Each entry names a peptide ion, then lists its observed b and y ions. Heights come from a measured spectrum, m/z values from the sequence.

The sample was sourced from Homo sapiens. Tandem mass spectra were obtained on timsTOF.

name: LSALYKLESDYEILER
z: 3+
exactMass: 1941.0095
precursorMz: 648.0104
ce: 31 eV
x: [304.162,417.246,530.330,659.372,676.403,697.862,789.487,835.935,871.454,914.970]
y: [39,60,49,39,48,73,70,72,100,100]
ann: ["y2","y3","y4","y5","b6","y11^2","b7","y13^2","y14^2","y15^2"]

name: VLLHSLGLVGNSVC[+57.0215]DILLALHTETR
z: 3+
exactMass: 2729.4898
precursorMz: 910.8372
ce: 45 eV
x: [276.167,463.303,470.764,550.335,641.362,663.419,756.400,782.911,827.437,833.524,899.959,932.593,940.521,952.537,989.614,1034.546,1053.605,1166.689]
y: [78,64,76,63,52,48,54,76,58,48,100,89,63,62,12,88,78,48]
ann: ["y2","b4","y8^2","b5","y11^2","b6","y6","b15^2","y7","b8","y16^2","b9","y8","b18^2","b10","y19^2","y9","y10"]

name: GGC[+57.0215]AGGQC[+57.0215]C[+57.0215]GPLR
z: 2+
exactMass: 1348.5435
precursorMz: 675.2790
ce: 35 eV
x: [275.081,346.118,385.256,442.277,588.219,602.308,762.339,890.397,908.281,947.419,965.302,1004.440,1075.477,1235.508]
y: [67,24,27,100,33,51,26,18,26,37,22,65,33,54]
ann: ["b3","b4","y3","y4","b7","y5","y6","y7","b9","y8","b10","y9","y10","y11"]